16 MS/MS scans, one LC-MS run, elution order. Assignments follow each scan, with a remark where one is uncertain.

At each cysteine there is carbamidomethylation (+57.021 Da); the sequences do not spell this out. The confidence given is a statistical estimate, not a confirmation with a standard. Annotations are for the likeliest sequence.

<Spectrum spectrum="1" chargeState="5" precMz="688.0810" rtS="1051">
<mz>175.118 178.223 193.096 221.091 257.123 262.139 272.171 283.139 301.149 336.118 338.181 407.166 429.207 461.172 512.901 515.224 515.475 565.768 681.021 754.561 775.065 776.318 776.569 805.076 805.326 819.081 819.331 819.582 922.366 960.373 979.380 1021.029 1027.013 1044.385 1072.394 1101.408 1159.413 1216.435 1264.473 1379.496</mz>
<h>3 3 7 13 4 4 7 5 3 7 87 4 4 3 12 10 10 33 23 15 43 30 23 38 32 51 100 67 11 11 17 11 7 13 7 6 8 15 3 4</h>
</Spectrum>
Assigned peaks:
y1: 175.118
y2: 338.181
y9 2+: 565.768
y13 3+: 512.901
b2: 221.091
b3: 336.118
b10: 1264.473
b11: 1379.496
a2: 193.096
internal DGPH: 407.166
Likeliest peptide: YGDSYEDRYDDGPHDDGPHDDRAPHTDYR
Posterior probability: 0.90
Share of listed intensity explained: 23% | Bond coverage: 8 of 28 | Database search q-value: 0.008 | Taxon: Mycolicibacterium smegmatis

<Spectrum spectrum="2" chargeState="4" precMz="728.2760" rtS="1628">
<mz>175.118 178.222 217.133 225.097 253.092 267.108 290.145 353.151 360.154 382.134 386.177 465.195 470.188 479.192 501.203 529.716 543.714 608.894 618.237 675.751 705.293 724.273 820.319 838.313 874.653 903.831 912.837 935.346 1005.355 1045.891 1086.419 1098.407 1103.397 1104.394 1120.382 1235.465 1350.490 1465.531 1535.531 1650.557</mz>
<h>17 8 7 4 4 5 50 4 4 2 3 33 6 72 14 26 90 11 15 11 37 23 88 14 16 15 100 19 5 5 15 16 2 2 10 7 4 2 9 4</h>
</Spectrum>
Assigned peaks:
y1: 175.118
y2: 290.145
y7: 935.346
y8: 1098.407
y9: 1235.465
y9 2+: 618.237
y10: 1350.490
y10 2+: 675.751
y11: 1465.531
y14 2+: 912.837
y14 3+: 608.894
b3: 386.177
b4: 501.203
b6: 705.293
b6 2+: 353.151
b7: 820.319
b8 2+: 479.192
b9: 1086.419
b9 2+: 543.714
b14 2+: 838.313
b17 2+: 1045.891
b18 2+: 1103.397
y14-H2O 2+: 903.831
b8-H2O 2+: 470.188
internal DH-CO: 225.097
internal DH: 253.092
internal HE: 267.108
internal PFD: 360.154
internal DHE: 382.134
Likeliest peptide: NRDDGFDHEPFDDDHYDDHYDDR
Posterior probability: 0.99
Share of listed intensity explained: 82% | Bond coverage: 15 of 22 | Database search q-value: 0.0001 | Taxon: Mycolicibacterium smegmatis

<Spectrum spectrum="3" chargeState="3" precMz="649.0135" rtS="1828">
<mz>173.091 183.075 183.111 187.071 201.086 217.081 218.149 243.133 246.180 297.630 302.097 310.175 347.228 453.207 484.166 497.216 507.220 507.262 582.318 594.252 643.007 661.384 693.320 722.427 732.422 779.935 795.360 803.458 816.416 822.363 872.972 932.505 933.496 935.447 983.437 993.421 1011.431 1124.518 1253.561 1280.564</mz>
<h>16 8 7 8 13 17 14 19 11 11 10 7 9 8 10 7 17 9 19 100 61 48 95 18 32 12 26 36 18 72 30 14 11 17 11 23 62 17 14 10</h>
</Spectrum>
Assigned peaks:
y2: 246.180
y3: 347.228
y7: 661.384
y8: 732.422
y9: 803.458
y10: 932.505
y15 2+: 722.427
y16 2+: 779.935
y18 2+: 872.972
y18 3+: 582.318
b2: 201.086
b10 2+: 507.262
b2-H2O: 183.075
b5-H2O: 484.166
a2: 173.091
parent-H2O 3+: 643.007
internal ADD: 302.097
Likeliest peptide: EAADDAKAKLEAAGASVTVK
Posterior probability: 0.90
Share of listed intensity explained: 38% | Bond coverage: 9 of 19 | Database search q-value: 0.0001 | Taxon: Mycolicibacterium smegmatis

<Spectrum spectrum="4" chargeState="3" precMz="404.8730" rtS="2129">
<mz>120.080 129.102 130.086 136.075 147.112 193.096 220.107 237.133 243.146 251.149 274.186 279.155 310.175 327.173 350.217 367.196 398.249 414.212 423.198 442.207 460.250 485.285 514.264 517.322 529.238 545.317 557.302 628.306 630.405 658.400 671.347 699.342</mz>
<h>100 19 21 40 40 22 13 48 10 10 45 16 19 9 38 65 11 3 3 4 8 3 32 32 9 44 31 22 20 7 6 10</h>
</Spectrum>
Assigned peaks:
y1: 147.112
y2: 310.175
y3: 367.196
y4: 514.264
b2: 237.133
b3: 350.217
b5: 628.306
b6: 699.342
y1-H2O: 129.102
y1-NH3: 130.086
y7-H2O 2+: 423.198
a6: 671.347
internal HL: 251.149
internal HLY: 414.212
internal HLYD: 529.238
F immonium: 120.080
Y immonium: 136.075
Likeliest peptide: VHLYDAFGYK
Posterior probability: 0.99
Share of listed intensity explained: 64% | Bond coverage: 7 of 9 | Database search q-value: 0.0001 | Taxon: Mycolicibacterium smegmatis
Probable co-eluting peptide: RLAGFLPADVR, 3+, precursor 405.57. Ions: y2 274.186, b4 398.249, y4 460.250, b5 545.317, y5 557.302, b6 658.400

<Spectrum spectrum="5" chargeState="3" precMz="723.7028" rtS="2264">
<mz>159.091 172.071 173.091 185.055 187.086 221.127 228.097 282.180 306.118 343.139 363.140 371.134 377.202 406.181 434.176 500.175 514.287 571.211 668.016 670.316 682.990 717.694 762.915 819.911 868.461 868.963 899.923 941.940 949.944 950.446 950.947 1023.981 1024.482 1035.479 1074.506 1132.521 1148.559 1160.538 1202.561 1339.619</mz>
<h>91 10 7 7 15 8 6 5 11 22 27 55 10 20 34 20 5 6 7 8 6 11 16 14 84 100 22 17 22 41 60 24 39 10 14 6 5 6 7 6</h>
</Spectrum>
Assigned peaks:
y9 2+: 514.287
y13 2+: 762.915
y15 2+: 868.461
b3: 306.118
b4: 363.140
b5: 434.176
a5: 406.181
parent-H2O 3+: 717.694
W immonium: 159.091
y15 2+ isotope: 868.963
Likeliest peptide: (pyro)-QGHGAPNPTWIPVGNEVTRR
Posterior probability: 0.90
Share of listed intensity explained: 45% | Bond coverage: 5 of 19 | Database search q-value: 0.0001 | Taxon: Mycolicibacterium smegmatis

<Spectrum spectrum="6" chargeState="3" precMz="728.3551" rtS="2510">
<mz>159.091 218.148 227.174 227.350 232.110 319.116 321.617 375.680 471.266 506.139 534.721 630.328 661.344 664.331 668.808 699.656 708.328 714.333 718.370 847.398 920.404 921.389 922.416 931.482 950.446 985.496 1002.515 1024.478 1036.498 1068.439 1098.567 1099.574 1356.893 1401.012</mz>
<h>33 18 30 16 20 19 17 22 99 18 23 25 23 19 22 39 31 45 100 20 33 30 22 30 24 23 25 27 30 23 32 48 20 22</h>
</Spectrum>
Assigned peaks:
y2: 218.148
y6: 661.344
y7: 718.370
y9: 931.482
y10: 1002.515
b8: 921.389
b9: 1068.439
b9 2+: 534.721
y10-NH3: 985.496
y11-NH3: 1098.567
a2: 232.110
Likeliest peptide: CVDKMGTEFLANVGTENVAK
Posterior probability: 0.90
Share of listed intensity explained: 34% | Bond coverage: 7 of 19 | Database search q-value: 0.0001 | Taxon: Mycolicibacterium smegmatis

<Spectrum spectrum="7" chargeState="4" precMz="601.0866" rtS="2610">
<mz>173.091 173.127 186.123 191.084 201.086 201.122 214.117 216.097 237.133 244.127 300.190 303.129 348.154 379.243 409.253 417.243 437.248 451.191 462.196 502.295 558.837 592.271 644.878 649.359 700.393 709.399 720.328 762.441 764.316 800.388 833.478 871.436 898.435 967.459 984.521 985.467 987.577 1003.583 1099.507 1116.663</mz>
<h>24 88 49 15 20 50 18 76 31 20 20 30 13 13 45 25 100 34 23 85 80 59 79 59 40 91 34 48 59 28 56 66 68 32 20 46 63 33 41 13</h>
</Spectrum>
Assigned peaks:
y6: 649.359
y7: 762.441
y8: 833.478
y8 2+: 417.243
y10: 1003.583
y10 2+: 502.295
y11: 1116.663
y11 2+: 558.837
y13 2+: 644.878
y14 2+: 709.399
b3: 379.243
b8: 871.436
b9: 984.521
y14-H2O 2+: 700.393
Likeliest peptide: KHIYTNGGIETALGLALSASKTR
Posterior probability: 0.90
Share of listed intensity explained: 39% | Bond coverage: 9 of 22 | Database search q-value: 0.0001

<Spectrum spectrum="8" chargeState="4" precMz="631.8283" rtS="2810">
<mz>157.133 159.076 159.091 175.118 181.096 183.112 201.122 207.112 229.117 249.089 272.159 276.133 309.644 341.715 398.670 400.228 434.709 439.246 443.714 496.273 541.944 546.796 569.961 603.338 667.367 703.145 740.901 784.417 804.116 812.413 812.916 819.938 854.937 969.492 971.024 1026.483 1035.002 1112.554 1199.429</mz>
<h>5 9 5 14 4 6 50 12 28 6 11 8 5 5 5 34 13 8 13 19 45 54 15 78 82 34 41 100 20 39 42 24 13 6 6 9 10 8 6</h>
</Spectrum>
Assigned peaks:
y1: 175.118
y8 2+: 496.273
y9 2+: 546.796
y10 2+: 603.338
y11 2+: 667.367
y12 2+: 740.901
y13 2+: 784.417
y14 2+: 819.938
y18 2+: 1035.002
b2: 229.117
b8 2+: 443.714
y15-NH3 2+: 854.937
b8-H2O 2+: 434.709
b10-H2O: 1026.483
a2: 201.122
internal SA: 159.076
internal SAL: 272.159
internal FQ: 276.133
Likeliest peptide: DLVKNDNSASFQLTSALNRFQR
Posterior probability: 0.90
Share of listed intensity explained: 65% | Bond coverage: 10 of 21 | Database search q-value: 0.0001 | Taxon: Mycolicibacterium smegmatis

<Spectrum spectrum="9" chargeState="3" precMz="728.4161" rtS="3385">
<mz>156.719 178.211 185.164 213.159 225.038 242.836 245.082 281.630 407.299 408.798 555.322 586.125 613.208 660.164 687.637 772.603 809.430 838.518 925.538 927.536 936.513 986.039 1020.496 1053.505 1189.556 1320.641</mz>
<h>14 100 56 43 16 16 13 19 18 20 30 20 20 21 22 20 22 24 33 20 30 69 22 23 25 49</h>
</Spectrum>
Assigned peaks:
y5: 555.322
y8: 838.518
y9: 925.538
y18 2+: 936.513
y19 2+: 986.039
b2: 213.159
a2: 185.164
Likeliest peptide: LVVAALHWDGPVSGLIASHLK
Posterior probability: 0.90
Share of listed intensity explained: 37% | Bond coverage: 5 of 20 | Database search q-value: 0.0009 | Taxon: Mycolicibacterium smegmatis

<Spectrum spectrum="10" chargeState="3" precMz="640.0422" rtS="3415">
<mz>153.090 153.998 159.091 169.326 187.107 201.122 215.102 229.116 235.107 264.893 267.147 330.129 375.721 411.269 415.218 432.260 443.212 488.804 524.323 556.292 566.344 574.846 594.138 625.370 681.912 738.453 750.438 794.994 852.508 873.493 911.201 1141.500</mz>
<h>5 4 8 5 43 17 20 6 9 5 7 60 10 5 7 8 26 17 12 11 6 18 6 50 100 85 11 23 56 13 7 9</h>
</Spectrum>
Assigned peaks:
y7: 750.438
y7 2+: 375.721
y8 2+: 432.260
y9 2+: 488.804
y10 2+: 524.323
y11 2+: 574.846
y12 2+: 625.370
y13 2+: 681.912
y14 2+: 738.453
y15 2+: 794.994
y16 2+: 852.508
b2: 215.102
b3: 330.129
b4: 443.212
b5: 556.292
a2: 187.107
a4: 415.218
internal DI-CO: 201.122
internal DI: 229.116
Likeliest peptide: DVDIIITTALIPGRPAPR
Posterior probability: 0.99
Share of listed intensity explained: 87% | Bond coverage: 10 of 17 | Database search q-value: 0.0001

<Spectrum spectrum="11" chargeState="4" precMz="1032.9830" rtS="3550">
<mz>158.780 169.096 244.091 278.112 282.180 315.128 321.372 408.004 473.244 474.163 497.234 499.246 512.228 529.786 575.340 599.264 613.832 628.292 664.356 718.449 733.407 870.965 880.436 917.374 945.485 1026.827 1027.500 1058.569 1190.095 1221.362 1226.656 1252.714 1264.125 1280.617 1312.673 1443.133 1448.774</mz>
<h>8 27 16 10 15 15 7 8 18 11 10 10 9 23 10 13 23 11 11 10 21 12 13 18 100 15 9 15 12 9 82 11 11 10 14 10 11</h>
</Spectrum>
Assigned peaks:
y5: 575.340
y7: 733.407
y9: 945.485
y9 2+: 473.244
y10: 1058.569
y10 2+: 529.786
y12: 1226.656
y12 2+: 613.832
y13 2+: 664.356
b6: 499.246
b7: 628.292
b10: 917.374
internal PA: 169.096
internal DGA: 244.091
internal NY: 278.112
internal PAL: 282.180
internal DGAA: 315.128
internal PDGTID: 599.264
Likeliest peptide: LDGAAAESSDPWNNAGTGHSALCELNYTPALPDGTIDISK
Posterior probability: 0.60

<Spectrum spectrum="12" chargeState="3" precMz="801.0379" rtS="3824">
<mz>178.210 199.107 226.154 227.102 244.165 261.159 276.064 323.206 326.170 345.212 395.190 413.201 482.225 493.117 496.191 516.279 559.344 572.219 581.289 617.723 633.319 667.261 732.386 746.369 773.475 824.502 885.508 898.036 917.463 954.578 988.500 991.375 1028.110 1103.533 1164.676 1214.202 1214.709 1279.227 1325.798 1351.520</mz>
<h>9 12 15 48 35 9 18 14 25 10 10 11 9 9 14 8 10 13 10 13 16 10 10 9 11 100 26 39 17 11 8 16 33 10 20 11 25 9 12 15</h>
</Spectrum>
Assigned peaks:
y5: 633.319
y6: 732.386
y8: 917.463
y9: 988.500
y10: 1103.533
Likeliest peptide: MGAGEGYDFGSLIDAGQVDITER
Posterior probability: 0.60
Probable co-eluting peptide: DCGCKPCICTVPEVSSVFIFPPKPKDVLTITLTPK, 5+, precursor 801.61. Ions: y2 244.165, b2 276.064, y3 345.212, b4 493.117, y5 559.344, y7 773.475, b8 991.375, y12 1325.798, b11 1351.520

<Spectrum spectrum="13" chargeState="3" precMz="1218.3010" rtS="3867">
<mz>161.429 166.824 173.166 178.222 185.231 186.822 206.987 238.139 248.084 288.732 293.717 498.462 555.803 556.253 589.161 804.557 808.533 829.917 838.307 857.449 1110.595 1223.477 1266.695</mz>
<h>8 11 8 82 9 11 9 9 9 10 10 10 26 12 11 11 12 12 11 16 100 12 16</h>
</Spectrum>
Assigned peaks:
y9: 857.449
y12: 1110.595
y12 2+: 555.803
y14: 1266.695
Likeliest peptide: VQPDLTLPGHPNVFVVGDMAAVEGVPGVAQGAIQGGR
Posterior probability: 0.60

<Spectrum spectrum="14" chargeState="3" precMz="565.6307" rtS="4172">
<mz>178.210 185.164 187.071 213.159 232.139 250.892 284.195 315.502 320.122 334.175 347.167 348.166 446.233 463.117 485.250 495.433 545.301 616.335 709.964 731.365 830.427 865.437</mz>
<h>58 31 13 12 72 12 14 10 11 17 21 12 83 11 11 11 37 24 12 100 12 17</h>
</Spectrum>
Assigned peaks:
y2: 232.139
y3: 347.167
y4: 446.233
y5: 545.301
y6: 616.335
y7: 731.365
y8: 830.427
b2: 213.159
b3: 284.195
b8: 865.437
a2: 185.164
internal DA: 187.071
internal GDF: 320.122
internal VAY: 334.175
Likeliest peptide: LVAYVGDFVDAVVDGR
Posterior probability: 0.99
Share of listed intensity explained: 77% | Bond coverage: 9 of 15 | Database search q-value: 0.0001 | Taxon: Mycolicibacterium smegmatis

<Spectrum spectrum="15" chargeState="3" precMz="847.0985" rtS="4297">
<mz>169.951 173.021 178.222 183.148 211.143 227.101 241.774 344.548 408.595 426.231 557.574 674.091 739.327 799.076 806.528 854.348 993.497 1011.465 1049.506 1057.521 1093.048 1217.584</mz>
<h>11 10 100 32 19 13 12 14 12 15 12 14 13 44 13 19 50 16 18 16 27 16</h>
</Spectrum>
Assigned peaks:
y6: 739.327
y7: 854.348
y10: 1217.584
y17 2+: 993.497
y18 2+: 1057.521
y19 2+: 1093.048
y21 3+: 799.076
b5: 426.231
Likeliest peptide: GSPLAQSLQQALQHLIDNGEYEK
Posterior probability: 0.90
Share of listed intensity explained: 40% | Bond coverage: 7 of 22 | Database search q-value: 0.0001 | Taxon: Mycolicibacterium smegmatis

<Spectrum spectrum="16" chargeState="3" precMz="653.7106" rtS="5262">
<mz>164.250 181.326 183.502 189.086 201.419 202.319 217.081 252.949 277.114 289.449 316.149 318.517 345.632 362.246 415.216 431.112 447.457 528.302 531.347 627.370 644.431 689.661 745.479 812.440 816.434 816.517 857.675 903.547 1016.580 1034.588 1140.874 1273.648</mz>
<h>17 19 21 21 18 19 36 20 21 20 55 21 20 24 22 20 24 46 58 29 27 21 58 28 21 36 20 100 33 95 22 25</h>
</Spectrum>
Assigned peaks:
y5: 531.347
y6: 644.431
y7: 745.479
y8: 816.517
y9: 903.547
y10: 1034.588
b2: 217.081
b3: 316.149
b4: 415.216
b5: 528.302
b6: 627.370
b9: 812.440
y10-H2O: 1016.580
a2: 189.086
Likeliest peptide: TDVVLVGAGIMSATLGTLIK
Posterior probability: 0.99
Share of listed intensity explained: 63% | Bond coverage: 12 of 19 | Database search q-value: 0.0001 | Taxon: Mycolicibacterium smegmatis

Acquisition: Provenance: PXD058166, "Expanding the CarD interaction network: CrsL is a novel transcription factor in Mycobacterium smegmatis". Sample: Mycolicibacterium smegmatis. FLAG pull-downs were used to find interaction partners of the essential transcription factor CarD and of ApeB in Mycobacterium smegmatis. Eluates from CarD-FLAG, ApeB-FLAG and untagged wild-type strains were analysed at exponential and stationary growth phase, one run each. Anti-FLAG M2 resin immunoprecipitation from lysates, elution with 3x FLAG peptide, tryptic digestion; nanoLC on Acclaim PepMap100 50 cm column coupled to Orbitrap Fusion Lumos, label-free. Conditions of this sample: material: cells; genotype: ApeB-FLAG; treatment: anhydrotetracycline induction; dose: 10 ng/mL anhydrotetracycline; time: stationary phase (24 h); medium: Middlebrook 7H9 with 0.2% glycerol and 0.05% Tween 80; extract: anti-FLAG immunoprecipitation eluate. Proteins were digested with trypsin. Acquisition: HCD on Orbitrap Fusion Lumos.